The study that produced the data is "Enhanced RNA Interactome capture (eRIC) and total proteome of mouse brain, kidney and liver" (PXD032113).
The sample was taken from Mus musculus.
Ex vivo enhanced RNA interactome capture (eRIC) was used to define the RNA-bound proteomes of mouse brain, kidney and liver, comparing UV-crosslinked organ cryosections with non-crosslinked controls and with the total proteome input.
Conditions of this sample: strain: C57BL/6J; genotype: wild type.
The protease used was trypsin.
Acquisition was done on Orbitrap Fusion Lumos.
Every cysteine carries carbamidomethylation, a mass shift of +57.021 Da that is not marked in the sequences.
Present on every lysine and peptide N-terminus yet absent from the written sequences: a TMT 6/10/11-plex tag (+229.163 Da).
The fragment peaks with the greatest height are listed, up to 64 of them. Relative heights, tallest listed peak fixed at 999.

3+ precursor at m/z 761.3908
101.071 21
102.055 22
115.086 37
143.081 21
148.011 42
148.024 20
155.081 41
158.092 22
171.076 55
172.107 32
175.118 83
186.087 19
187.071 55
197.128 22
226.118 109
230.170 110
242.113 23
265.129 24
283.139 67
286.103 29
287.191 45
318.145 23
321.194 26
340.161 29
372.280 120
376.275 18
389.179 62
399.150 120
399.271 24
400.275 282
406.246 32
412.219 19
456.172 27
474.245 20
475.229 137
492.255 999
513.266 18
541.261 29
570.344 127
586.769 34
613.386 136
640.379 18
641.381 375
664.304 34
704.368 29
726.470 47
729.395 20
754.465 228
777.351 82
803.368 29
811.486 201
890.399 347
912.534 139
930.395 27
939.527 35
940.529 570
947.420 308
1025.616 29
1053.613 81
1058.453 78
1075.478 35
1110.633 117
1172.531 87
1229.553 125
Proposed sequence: GLP(+15.99)GALGEIGPQGP(+15.99)P(+15.99)GDP(+15.99)GFR
Estimated confidence: 75%
Other candidates: none close
Precursor neutral mass: 2281.151 Da
Peak identities: 101.07 -> immonium Q | 102.06 -> immonium E | 143.08 -> internal-P(+15.99)G-CO | 155.08 -> internal-GP | 158.09 -> y1-NH3 | 171.08 -> internal-P(+15.99)G | 175.12 -> y1 | 186.09 -> internal-QG | 187.07 -> internal-GE | 226.12 -> internal-PQ | 230.17 -> tag ion | 242.11 -> internal-P(+15.99)GA | 283.14 -> internal-GPQ | 286.10 -> internal-P(+15.99)GD | 287.19 -> b1 | 318.15 -> internal-P(+15.99)GF | 340.16 -> internal-GPQG | 372.28 -> a2 | 389.18 -> y7++ | 399.15 -> internal-P(+15.99)P(+15.99)GD | 400.28 -> b2 | 412.22 -> internal-P(+15.99)GALG | 456.17 -> internal-P(+15.99)GDP(+15.99)G | 474.25 -> y4-H2O | 475.23 -> y4-NH3 | 492.26 -> y4 | 541.26 -> internal-P(+15.99)GALGE | 570.34 -> b4 | 586.77 -> y11++ | 613.39 -> a5 | 641.38 -> b5 | 664.30 -> y6 | 726.47 -> a6 | 754.47 -> b6 | 777.35 -> y7 | 811.49 -> b7 | 890.40 -> y8 | 912.53 -> a8 | 930.40 -> y9-NH3 | 940.53 -> b8 | 947.42 -> y9 | 1025.62 -> a9 | 1053.61 -> b9 | 1058.45 -> y10-NH3 | 1075.48 -> y10 | 1110.63 -> b10 | 1172.53 -> y11 | 1229.55 -> y12